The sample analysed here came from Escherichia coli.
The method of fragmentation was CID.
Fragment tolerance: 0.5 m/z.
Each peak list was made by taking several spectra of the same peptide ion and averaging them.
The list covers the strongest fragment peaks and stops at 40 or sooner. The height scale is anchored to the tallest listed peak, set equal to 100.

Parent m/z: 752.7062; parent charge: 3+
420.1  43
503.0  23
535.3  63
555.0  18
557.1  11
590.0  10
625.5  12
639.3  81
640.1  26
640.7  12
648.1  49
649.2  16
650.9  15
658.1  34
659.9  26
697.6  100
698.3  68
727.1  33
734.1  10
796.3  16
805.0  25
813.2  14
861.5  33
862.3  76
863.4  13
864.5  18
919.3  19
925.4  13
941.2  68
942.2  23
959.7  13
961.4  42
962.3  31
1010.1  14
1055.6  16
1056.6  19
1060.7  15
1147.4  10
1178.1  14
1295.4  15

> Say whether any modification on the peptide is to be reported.
Yes, record oxidation on M2 and carbamidomethylation on C18.

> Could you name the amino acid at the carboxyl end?
K = lysine.

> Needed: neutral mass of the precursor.
2255.097 Da, calculated as (m/z − 1.00728) × 3.

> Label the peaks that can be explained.
420.1 → y3
503.0 → b5
535.3 → y4
555.0 → b10++
639.3 → b12-H2O++
648.1 → y5 or b12++
658.1 → y12++
697.6 → b13++
805.0 → b15++
813.2 → b7
861.5 → b16++
862.3 → y7
863.4 → y7 13C
919.3 → b17++
941.2 → b8 or y17++
961.4 → y8
962.3 → y8 13C
1055.6 → b19++
1060.7 → y9
1147.4 → y10
1295.4 → b12

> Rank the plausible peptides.
NM(ox)IGAFYQPASVVVDLDC(cam)LK
P(correct): 99%

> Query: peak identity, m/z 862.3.
The ion at m/z 862.3 is y7, corresponding to the last 7 residues (VDLDCLK), charge 1+.

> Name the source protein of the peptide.
3-dehydroquinate synthase (aroB, P07639), residues 152 to 171.